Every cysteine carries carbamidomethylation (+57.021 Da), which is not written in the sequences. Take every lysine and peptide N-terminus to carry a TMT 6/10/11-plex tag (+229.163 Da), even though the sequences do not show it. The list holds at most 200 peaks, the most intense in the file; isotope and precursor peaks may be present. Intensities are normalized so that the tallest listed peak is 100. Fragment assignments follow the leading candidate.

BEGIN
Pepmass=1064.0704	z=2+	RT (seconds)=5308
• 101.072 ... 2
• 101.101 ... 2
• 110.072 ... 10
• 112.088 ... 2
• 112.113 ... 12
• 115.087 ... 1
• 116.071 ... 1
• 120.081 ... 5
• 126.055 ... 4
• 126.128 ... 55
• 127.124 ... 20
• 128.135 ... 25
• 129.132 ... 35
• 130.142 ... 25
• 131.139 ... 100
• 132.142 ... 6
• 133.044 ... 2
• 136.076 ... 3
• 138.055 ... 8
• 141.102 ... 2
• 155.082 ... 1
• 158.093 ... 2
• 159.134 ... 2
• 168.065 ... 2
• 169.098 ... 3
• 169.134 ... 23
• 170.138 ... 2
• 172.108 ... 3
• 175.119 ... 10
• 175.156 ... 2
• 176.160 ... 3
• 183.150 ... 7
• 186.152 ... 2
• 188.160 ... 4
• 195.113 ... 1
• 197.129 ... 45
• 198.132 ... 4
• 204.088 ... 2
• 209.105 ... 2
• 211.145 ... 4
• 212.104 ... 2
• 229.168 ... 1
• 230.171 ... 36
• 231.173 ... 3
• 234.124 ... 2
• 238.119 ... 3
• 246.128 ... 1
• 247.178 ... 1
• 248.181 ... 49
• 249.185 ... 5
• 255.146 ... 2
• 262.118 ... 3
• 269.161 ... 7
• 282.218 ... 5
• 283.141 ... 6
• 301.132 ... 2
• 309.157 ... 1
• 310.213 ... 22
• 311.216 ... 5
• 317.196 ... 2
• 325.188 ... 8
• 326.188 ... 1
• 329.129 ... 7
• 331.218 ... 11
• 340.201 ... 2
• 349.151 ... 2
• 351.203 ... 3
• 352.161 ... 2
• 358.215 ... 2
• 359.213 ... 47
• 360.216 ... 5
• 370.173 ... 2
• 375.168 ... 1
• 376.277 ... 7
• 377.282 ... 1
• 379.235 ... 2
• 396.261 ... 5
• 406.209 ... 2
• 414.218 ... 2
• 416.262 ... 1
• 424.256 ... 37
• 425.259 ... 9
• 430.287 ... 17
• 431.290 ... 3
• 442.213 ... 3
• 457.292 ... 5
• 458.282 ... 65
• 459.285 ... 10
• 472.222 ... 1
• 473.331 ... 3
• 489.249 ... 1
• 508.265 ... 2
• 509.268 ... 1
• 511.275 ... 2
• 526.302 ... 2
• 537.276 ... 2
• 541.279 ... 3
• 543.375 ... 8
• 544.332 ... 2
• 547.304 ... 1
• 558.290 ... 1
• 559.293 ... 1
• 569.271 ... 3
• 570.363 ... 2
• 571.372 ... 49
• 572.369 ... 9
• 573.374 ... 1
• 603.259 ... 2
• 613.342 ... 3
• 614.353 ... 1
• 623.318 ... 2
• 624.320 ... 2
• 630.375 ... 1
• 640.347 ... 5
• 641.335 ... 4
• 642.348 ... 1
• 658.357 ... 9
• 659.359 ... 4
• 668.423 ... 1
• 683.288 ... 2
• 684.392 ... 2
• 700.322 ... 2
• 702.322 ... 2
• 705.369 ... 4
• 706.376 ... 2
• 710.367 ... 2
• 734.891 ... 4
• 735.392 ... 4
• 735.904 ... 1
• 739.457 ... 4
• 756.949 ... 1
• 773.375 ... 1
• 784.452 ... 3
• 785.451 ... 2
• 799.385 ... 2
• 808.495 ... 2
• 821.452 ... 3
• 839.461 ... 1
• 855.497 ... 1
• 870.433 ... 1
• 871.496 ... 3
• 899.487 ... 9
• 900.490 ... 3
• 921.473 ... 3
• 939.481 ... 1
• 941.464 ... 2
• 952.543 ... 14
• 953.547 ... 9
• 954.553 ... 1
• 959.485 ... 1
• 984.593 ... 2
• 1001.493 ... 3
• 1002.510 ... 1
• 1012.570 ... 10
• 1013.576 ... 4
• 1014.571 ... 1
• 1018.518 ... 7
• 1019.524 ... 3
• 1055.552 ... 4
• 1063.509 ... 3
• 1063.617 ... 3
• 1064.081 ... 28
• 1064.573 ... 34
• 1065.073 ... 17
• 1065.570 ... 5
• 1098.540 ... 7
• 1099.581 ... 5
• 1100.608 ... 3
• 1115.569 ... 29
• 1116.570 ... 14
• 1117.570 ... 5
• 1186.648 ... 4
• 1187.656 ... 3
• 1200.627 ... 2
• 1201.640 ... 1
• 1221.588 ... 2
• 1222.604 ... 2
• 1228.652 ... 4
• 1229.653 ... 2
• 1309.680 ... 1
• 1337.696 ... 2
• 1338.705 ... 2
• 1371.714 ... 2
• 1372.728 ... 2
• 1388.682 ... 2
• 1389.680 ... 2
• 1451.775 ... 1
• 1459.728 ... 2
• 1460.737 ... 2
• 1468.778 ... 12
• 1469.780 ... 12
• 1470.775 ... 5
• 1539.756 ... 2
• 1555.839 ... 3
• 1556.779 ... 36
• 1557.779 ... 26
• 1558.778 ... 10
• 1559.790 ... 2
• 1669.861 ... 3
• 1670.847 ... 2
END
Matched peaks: imm(R-NH3) 112.09, tag reporter 126.13, tag reporter 127.12, tag reporter 128.14, tag reporter 129.13, tag reporter 130.14, tag reporter 131.14, tag reporter isotope 132.14, imm(C(cam)) 133.04, imm(Y) 136.08, int PA-CO 141.10, y1-NH3 158.09, int PA 169.10, y1 175.12, int IP-CO 183.15, int PP 195.11, int IP 211.15, int PN 212.10, intact tag 230.17, intact tag isotope 231.17, int PPN 309.16, int VIP 310.21, int VIP isotope 311.22, y3 317.20, int PAC 329.13, a1 331.22, b1 359.21, b1 isotope 360.22, int PNY 375.17, int PPPN 406.21, y4 416.26, a2 430.29, a2 isotope 431.29, int IPAC 442.21, b2 458.28, b2 isotope 459.29, int PPNY 472.22, a3 543.38, y5 547.30, y10++ 558.29, int PPPNY 569.27, b3 571.37, int PPNYM 603.26, b4 668.42, y6 710.37, b5 739.46, a6 871.50, b6 899.49, b6 isotope 900.49, y9-NH3 1001.49, b7 1012.57, b7 isotope 1013.58, b7 2nd isotope 1014.57, y9 1018.52, y9 isotope 1019.52, precursor-NH3++ 1055.55, y10-NH3 1098.54, y10 1115.57, y10 isotope 1116.57, y10 2nd isotope 1117.57, y11 1228.65, y11 isotope 1229.65, y12 1388.68, y12 isotope 1389.68, y13 1459.73, y13 isotope 1460.74, y14-NH3 1539.76, y14 1556.78, y14 isotope 1557.78, y14 2nd isotope 1558.78, y14 3rd isotope 1559.79, y15 1669.86
Interpretation: EVIPACLPPPNYMVAAR
Match confidence: almost certain, 99%
Other possibilities: nothing close
Modified residues: only the fixed ones
Chemical formula: C93[13C]4H156N23[15N]O25S2
Backbone bonds with an ion: 13 of 16
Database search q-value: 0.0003
Organism: Bos taurus
Precursor neutral mass: 2126.126 Da
Stretches of unproven order: P9-N11

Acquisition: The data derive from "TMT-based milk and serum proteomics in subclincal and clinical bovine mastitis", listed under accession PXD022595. Sample from Bos taurus. Sample conditions: material: serum. Digested with trypsin. The experiment used Q Exactive as its mass spectrometer.